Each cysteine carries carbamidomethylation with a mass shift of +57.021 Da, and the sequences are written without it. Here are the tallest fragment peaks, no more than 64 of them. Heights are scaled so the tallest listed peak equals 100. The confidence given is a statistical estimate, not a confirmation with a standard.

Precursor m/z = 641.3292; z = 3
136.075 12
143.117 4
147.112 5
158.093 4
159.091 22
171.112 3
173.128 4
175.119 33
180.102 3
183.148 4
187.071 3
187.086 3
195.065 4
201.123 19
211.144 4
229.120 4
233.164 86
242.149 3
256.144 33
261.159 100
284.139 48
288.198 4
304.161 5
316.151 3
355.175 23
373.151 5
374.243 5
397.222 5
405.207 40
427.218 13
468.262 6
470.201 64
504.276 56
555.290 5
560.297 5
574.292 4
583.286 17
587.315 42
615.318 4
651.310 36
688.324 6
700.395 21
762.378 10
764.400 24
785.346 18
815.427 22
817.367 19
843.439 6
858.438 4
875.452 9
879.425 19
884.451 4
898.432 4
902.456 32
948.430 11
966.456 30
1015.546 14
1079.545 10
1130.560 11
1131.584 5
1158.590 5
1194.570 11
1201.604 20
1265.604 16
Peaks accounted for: 175.119 (y1+) | 304.161 (y2+) | 405.207 (y3+) | 504.276 (y4+) | 651.310 (y5+) | 764.400 (y6+) | 879.425 (y7+) | 966.456 (y8+) | 1079.545 (y9+) | 1194.570 (y10+) | 1265.604 (y11+) | 261.159 (b2+) | 374.243 (b3+) | 843.439 (b7+) | 1158.590 (b10+) | 158.093 (y1-NH3+) | 587.315 (y5-CH4SO+) | 700.395 (y6-CH4SO+) | 815.427 (y7-CH4SO+) | 902.456 (y8-CH4SO+) | 1015.546 (y9-CH4SO+) | 1201.604 (y11-CH4SO+) | 233.164 (a2+) | 173.128 (int(LS-CO)) | 183.148 (int(LP-CO)) | 187.071 (int(AD)) | 201.123 (int(LS)) | 211.144 (int(LP)) | 229.120 (int(DL)) | 256.144 (int(PW-CO)) | 284.139 (int(PW)) | 316.151 (int(DLS)) | 355.175 (int(PWA)) | 373.151 (int(WAD)) | 397.222 (int(LPW)) | 468.262 (int(LPWA)) | 470.201 (int(PWAD)) | 583.286 (int(PWADL)) | 159.091 (Imm-W)
Proposed sequence: IFLPWADLSDLM(ox)VTER
Chance of being right: 0.99
Calculated mass: 1920.9655 Da; Precursor error: +0.1 ppm; Intensity explained: 84%; Cleavages seen: 13 of 15

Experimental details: Digestion enzyme: trypsin.